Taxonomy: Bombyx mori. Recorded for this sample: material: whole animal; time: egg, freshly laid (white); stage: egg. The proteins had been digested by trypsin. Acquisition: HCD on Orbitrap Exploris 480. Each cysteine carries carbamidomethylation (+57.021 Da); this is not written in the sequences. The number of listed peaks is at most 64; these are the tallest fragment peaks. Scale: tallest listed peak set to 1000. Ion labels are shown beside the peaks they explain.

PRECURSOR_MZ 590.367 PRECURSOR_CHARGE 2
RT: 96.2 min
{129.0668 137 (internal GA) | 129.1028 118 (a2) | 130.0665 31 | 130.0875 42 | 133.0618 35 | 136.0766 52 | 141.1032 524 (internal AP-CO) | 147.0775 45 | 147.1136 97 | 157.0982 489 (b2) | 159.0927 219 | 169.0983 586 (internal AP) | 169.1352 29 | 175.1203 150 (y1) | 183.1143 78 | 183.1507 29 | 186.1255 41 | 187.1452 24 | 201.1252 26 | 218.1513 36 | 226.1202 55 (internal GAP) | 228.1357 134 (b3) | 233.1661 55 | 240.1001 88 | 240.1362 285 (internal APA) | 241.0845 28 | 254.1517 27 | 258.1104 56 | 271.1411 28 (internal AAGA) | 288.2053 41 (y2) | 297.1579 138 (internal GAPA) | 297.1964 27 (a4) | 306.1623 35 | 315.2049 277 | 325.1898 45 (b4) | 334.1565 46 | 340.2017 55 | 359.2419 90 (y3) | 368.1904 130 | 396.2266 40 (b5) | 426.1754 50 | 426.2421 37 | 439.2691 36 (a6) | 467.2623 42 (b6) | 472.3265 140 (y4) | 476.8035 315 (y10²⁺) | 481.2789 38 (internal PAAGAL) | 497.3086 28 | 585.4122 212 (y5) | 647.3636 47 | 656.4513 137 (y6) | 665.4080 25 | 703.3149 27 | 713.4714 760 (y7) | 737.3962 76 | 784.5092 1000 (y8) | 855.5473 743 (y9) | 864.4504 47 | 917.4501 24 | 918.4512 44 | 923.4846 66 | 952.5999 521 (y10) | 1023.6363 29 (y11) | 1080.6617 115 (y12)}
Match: VGAPAAGALLALR
P(correct): 99%
Not ruled out: none found
Formula: C53H94N16O14
Calculated monoisotopic mass: 1178.7135 Da
Backbone bonds with an ion: 12 of 12
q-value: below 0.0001
Observed mass: 1178.719 Da
Order taken from the database: none